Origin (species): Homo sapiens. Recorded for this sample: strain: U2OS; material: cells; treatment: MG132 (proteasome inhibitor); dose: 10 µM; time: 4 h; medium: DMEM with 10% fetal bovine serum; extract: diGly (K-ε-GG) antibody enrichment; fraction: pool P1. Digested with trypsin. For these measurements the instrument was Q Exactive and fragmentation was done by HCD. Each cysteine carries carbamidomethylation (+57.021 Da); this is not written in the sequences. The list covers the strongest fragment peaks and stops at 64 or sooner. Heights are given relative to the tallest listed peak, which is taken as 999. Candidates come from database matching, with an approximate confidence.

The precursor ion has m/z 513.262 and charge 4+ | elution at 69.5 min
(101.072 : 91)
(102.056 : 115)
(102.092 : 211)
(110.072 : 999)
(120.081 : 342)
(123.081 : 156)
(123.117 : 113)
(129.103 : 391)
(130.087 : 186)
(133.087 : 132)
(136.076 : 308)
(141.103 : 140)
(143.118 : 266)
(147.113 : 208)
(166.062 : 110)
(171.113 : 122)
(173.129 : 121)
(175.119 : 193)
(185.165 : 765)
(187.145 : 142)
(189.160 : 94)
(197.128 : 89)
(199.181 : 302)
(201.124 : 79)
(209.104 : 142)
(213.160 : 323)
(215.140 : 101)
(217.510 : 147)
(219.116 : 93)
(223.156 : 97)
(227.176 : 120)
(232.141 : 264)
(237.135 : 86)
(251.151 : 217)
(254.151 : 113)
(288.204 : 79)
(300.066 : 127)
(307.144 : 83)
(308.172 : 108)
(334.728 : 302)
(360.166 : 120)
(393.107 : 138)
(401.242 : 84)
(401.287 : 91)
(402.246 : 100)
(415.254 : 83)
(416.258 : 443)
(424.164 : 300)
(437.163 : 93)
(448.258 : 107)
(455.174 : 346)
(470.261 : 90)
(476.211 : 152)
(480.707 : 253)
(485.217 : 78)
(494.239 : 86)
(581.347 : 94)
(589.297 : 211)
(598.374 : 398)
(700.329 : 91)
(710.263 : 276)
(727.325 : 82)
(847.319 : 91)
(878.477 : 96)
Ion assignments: 102.056: imm(E); 110.072: imm(H); 129.103: y(1)-H2O; 130.087: y(1)-NH3; 147.113: y(1); 185.165: a(2); 213.160: b(2); 307.144: y(2); 308.172: GLH internal; 424.164: y(6)(2+); 480.707: y(7)(2+); 485.217: y(12)(3+); 710.263: y(5); 727.325: y(12)(2+); 847.319: y(6)
First choice: VLLTGLHAVADIHCENCK
Chance of being right: 0.90
Molecular formula: C87H144N26O27S2; Monoisotopic mass: 2049.0136 Da; Matched intensity: 36%; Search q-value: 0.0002